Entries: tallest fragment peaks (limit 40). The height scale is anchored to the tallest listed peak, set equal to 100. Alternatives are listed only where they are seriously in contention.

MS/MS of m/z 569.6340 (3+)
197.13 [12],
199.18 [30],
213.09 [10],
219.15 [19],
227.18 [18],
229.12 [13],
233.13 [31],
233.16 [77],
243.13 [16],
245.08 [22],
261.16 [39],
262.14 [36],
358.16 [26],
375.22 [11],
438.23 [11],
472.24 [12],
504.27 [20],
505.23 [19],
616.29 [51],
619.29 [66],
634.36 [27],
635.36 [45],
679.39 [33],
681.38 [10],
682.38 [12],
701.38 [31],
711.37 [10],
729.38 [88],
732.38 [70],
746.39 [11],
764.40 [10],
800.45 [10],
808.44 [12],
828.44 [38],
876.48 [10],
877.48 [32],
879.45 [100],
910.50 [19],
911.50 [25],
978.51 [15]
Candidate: KVEDSGIVFIDEIDK
ID confidence: 0.99
Modifications: none; Monoisotopic mass: 1705.8774 Da; Mass error: +1.6 ppm; Explained intensity: 59%; Cleavages seen: 9 of 14; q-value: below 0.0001; Precursor neutral mass: 1705.880 Da; Stretches of unproven order: K1-D4, S5-G6, D14-K15
Explained peaks: 262.14 -> y2, 375.22 -> y3, 504.27 -> y4, 619.29 -> y5, 732.38 -> y6, 978.51 -> y8, 472.24 -> b4, 616.29 -> b6, 729.38 -> b7, 828.44 -> b8, 711.37 -> b7-H2O, 701.38 -> a7, 800.45 -> a8, 229.12 -> int VE, 233.16 -> int FI-CO, 243.13 -> int EI, 245.08 -> int ED, 261.16 -> int FI, 358.16 -> int IDE, 505.23 -> int FIDE

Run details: Taxonomy: Chlorobaculum tepidum TLS. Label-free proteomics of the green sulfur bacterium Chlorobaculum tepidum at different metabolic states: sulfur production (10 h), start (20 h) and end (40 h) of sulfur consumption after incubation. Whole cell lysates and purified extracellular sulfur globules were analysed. Conditions of this sample: material: whole cell lysate; time: 20 hours post incubation. Enzymatic digestion was performed using trypsin. Fragmentation by HCD.